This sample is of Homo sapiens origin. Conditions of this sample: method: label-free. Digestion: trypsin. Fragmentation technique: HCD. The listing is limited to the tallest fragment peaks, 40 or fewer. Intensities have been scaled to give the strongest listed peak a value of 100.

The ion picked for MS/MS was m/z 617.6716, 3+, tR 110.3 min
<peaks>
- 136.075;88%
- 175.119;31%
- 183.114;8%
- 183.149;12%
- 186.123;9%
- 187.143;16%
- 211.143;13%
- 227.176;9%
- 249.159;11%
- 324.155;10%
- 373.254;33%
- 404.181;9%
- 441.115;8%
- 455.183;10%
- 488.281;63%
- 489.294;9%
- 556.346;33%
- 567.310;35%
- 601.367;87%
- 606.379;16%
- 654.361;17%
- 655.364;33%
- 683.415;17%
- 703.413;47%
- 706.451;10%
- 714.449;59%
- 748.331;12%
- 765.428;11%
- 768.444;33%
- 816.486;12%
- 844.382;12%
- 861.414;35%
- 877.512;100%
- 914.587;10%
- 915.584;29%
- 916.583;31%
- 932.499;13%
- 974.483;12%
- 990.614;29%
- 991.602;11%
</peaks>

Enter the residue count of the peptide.
A total of 15 residues.

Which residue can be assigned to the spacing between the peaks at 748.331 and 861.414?
The peaks are 113.083 apart, matching leucine or isoleucine (L/I) with residue mass 113.084.

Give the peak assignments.
y1 = 175.119; y3 = 373.254; y4 = 488.281; y5 = 601.367; y6 = 714.449; y7 = 877.512; b6 = 748.331; b7 = 861.414; b8 = 974.483; b7-NH3 = 844.382; internal LL = 227.176; imm Y = 136.075

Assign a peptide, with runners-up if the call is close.
FQEQSQLLYLLDVVR
ID confidence: 99%

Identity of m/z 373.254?
m/z 373.254 corresponds to y3, i.e. the last 3 residues (VVR), charge 1+.

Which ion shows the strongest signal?
That's y7 at m/z 877.512, in other words the last 7 residues (YLLDVVR), charge 1+.

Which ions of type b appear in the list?
b6, b7 and b8.

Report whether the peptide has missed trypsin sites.
Zero missed sites.